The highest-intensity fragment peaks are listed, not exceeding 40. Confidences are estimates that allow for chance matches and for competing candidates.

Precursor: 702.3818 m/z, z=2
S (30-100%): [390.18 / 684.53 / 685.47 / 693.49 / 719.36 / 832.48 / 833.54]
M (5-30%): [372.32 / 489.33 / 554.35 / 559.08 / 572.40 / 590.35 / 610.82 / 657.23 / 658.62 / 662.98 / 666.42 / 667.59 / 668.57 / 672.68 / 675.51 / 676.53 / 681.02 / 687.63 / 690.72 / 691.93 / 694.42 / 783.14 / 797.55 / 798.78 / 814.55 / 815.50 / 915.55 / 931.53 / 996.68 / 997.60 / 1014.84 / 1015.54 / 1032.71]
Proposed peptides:
1. GNVTTVIETVSQR (0.90)
Modifications: none
Theoretical neutral mass: 1402.7416 Da
Mass error: +5.3 ppm
Intensity explained: 45%
Cleavages seen: 7 of 12
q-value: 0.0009
Observed mass: 1402.749 Da
Order not fixed by the main ion series: G1-T4, S11-R13
Interpreted peaks: 693.49 precursor-H2O 2+; 832.48 y7; 719.36 y6; 390.18 y3; 833.54 y7 isotope; 590.35 y5; 996.68 b10-H2O; 489.33 y4; 915.55 b9; 931.53 y8; 372.32 b4; 814.55 b8; 572.40 b6 or y5-H2O; 1032.71 y9; 554.35 b6-H2O

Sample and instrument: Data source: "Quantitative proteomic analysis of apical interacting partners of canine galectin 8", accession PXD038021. The biological material was derived from Canis lupus familiaris. Enzyme used for proteolysis: trypsin. Fragmentation was carried out by CID, with LTQ Orbitrap Elite as the instrument. Fragment m/z values are accurate only to about 0.5.